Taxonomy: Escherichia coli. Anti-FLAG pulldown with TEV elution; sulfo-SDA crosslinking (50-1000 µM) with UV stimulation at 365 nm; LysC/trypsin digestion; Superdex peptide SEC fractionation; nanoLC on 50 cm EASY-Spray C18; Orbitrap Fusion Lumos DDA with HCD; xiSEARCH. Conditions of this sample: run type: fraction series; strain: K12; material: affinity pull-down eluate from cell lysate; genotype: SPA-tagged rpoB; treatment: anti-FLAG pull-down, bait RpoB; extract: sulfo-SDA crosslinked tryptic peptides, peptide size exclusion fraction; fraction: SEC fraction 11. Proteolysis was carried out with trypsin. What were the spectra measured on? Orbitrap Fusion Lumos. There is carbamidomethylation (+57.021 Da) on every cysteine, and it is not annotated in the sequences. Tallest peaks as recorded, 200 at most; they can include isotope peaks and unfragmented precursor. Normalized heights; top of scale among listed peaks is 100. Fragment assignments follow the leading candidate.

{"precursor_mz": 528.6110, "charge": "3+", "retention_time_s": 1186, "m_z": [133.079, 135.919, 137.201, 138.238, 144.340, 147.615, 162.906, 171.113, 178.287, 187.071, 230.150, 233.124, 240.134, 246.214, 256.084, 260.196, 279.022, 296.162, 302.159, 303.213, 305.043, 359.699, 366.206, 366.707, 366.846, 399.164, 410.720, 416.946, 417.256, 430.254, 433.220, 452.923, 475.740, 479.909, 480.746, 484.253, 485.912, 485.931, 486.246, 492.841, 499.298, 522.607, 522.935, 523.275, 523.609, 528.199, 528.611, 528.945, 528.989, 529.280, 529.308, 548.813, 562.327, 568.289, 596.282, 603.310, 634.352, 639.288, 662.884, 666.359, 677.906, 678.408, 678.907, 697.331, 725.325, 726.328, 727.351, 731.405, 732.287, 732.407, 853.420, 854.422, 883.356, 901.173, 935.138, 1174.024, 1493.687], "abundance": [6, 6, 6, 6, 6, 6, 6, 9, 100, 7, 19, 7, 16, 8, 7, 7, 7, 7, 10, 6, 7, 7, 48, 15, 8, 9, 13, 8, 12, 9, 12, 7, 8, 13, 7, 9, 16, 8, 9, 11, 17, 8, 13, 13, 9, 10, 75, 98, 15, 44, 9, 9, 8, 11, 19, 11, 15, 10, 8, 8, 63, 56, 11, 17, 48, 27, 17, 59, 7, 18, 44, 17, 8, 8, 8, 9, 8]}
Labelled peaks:
303.213	y(2)+ +RK
634.352	y(5)+ +TTE
731.405	y(6)+ +P
366.206	y(6)++
430.254	y(7)++ +K
433.220	b(3)+ +REF
596.282	b(4)+ +Y
725.325	b(5)+ +E
853.420	b(6)+ +K
475.740	b(7)++ +P
568.289	a(4)+
697.331	a(5)+
522.607	p-H2O+++
522.935	p-NH3+++
528.611	p+++
366.707	y(6)++ isotope
528.945	p+++ isotope
529.280	p+++ 2nd isotope
726.328	b(5)+ isotope
732.407	y(6)+ isotope
854.422	b(6)+ isotope
Match: REFYEKPTTERK, near certain, 99%
Mods: none
Molecular formula: C70H110N20O22
Cleavages seen: 6 of 11
Protein: Small ribosomal subunit protein bS21 (rpsU, P68681)
Position in protein: 35-46
Organism: Escherichia coli